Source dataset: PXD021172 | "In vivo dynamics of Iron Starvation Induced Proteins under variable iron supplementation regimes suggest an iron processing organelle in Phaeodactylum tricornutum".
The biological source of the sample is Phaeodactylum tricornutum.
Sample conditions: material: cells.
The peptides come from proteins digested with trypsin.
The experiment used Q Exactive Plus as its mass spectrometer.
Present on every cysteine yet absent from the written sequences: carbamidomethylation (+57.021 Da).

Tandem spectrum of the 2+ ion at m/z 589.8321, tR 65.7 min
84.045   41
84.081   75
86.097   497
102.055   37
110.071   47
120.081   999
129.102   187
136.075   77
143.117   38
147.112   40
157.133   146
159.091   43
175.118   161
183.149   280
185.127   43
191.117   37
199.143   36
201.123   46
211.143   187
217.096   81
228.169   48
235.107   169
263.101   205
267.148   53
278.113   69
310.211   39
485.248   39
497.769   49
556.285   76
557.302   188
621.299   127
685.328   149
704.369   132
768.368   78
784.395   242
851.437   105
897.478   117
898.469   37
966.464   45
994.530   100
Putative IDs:
* ALPLVEAFYR | 99%
Chemical formula: C57H87N13O14 | Theoretical neutral mass: 1177.6495 Da | Intensity explained: 63% | Bonds covered: 7 of 9 | Protein match: 3-hydroxyisobutyrate dehydrogenase (PTTT1_LOCUS53018, A0A8J9T7E0) | Location: 45-54
Explained peaks: 175.118 y(1) +R, 485.248 y(3) +FY, 556.285 y(4) +A, 685.328 y(5) +E, 784.395 y(6) +V, 897.478 y(7) +L, 994.530 y(8) +P, 497.769 y(8)^2, 185.127 b(2) +AL, 157.133 a(2), 183.149 LP-CO internal, 211.143 LP internal, 310.211 PLV internal, 84.045 imm E-H2O, 86.097 imm L/I, 102.055 imm E, 120.081 imm F, 136.075 imm Y